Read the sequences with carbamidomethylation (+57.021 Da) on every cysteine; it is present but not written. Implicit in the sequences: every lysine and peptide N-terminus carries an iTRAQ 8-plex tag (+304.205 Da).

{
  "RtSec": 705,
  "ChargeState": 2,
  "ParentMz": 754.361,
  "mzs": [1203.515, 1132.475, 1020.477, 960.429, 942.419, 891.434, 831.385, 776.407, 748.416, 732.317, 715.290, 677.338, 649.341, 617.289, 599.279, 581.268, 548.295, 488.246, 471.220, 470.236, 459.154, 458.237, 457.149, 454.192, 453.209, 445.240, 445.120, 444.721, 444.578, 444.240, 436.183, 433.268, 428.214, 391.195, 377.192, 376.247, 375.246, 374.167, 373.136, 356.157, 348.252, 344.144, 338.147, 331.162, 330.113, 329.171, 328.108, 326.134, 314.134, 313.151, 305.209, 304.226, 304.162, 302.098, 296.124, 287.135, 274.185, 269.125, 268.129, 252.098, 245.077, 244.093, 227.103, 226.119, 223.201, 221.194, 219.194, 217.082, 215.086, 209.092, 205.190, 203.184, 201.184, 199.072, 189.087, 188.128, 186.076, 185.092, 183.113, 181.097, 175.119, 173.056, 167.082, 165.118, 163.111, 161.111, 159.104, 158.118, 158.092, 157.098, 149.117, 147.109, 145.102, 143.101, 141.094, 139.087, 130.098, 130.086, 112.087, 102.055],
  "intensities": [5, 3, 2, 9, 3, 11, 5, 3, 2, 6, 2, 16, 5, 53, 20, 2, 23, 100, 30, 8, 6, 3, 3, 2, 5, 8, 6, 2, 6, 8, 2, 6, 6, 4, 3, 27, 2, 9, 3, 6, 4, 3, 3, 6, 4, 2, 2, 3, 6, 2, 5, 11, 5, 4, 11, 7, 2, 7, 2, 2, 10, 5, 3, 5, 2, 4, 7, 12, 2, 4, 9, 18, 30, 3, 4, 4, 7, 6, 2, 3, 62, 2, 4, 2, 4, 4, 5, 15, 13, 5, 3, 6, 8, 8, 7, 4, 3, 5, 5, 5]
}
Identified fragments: y1 = 175.119; y2 = 304.162; y3 = 391.195; y4 = 488.246; y5 = 617.289; y6 = 732.317; y7 = 831.385; y8 = 960.429; y10 = 1132.475; b1 = 376.247; b2 = 433.268; b3 = 548.295; b4 = 677.338; b5 = 776.407; b6 = 891.434; b7 = 1020.477; y1-NH3 = 158.092; y2-NH3 = 287.135; y3-NH3 = 374.167; y4-H2O = 470.236; y4-NH3 = 471.220; y5-H2O = 599.279; y6-NH3 = 715.290; y8-H2O = 942.419; a1 = 348.252; a4 = 649.341; a5 = 748.416; int. PS-CO = 157.098; int. PS-H2O = 167.082; int. GD = 173.056; int. PS = 185.092; int. SE-CO = 189.087; int. SE-H2O = 199.072; int. EP-H2O = 209.092; int. SE = 217.082; int. EP = 227.103; int. DE = 245.077; int. EPS-H2O = 296.124; int. GDE = 302.098; int. EPS = 314.134; int. DEV-H2O = 326.134; int. DEV = 344.144; immonium E = 102.055; immonium R-NH3 = 112.087; whole tag = 305.209
Candidate peptides: {"AGDEVDEPSER": "99%"}
Mods: only the fixed ones
Molecular formula: C54[13C]7H98N17[15N]O26
Monoisotopic mass: 1506.7105 Da
Share of listed intensity explained: 64%
Cleavages seen: 10 of 10
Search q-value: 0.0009
Observed mass: 1506.707 Da
Stretches of unproven order: none

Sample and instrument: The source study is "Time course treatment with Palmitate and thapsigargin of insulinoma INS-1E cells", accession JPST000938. The sample was obtained from Rattus rattus. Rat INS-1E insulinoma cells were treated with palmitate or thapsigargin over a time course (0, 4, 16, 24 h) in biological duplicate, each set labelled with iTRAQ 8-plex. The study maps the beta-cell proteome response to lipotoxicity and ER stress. Digested with trypsin. The measurements used LTQ Orbitrap Velos as the mass spectrometer and HCD for fragmentation.